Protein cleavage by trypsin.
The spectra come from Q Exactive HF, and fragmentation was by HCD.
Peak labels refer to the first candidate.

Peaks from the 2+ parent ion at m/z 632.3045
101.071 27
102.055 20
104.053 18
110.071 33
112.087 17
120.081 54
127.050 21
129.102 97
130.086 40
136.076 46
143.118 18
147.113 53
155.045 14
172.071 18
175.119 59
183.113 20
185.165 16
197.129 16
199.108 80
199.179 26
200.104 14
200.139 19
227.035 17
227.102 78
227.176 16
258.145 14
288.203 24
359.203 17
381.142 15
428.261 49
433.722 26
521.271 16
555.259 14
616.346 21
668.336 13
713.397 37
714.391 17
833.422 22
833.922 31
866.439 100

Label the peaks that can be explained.
147.113  y1 +K
521.271  y4 +SWT
668.336  y5 +F
866.439  y7 +PT
433.722  y7(2+)
172.071  b2 +GN
129.102  y1-H2O
130.086  y1-NH3
155.045  b2-NH3
381.142  b4-NH3
102.055  imm. E
120.081  imm. F

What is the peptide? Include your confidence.
GNPEPTFSWTK (prob. 99%)

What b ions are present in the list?
b2.

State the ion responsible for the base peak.
The peak at m/z 866.439 belongs to y7, i.e. the last 7 residues (PTFSWTK), charge 1+.

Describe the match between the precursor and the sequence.
The calculated m/z comes out at 632.3039, for an error of +1.0 ppm.